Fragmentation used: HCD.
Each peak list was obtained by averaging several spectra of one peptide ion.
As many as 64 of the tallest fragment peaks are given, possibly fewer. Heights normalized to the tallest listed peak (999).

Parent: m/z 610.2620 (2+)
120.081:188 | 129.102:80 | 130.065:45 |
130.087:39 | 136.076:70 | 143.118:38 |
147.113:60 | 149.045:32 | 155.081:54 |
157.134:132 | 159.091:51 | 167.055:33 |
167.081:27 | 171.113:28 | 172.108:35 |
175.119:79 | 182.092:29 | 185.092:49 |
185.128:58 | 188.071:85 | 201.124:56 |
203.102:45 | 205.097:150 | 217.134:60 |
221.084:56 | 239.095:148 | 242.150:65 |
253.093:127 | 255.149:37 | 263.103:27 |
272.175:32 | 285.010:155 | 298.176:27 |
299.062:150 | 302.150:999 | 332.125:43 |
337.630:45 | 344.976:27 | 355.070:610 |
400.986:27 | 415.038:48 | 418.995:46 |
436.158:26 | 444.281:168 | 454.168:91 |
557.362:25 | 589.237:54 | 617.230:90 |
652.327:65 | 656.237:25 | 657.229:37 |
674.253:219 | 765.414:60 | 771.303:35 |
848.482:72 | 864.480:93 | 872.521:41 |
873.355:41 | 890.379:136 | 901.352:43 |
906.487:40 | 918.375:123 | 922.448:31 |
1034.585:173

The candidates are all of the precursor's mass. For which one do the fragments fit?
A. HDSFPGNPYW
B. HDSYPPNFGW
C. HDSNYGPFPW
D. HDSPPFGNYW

Option C: HDSNYGPFPW. The number of matched b and y ions is 2 for A, 2 for B, 9 for C and 2 for D.

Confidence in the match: very high, 99%
Explained peaks: 120.081: immonium F | 136.076: immonium Y | 159.091: immonium W | 205.097: y1 | 253.093: b2 | 302.150: y2 | 337.630: b6(2+) | 436.158: b4-18 | 454.168: b4 | 589.237: a5 | 617.230: b5 | 656.237: b6-18 | 657.229: b6-17 | 674.253: b6 | 771.303: b7 | 890.379: a8 | 901.352: b8-17 | 918.375: b8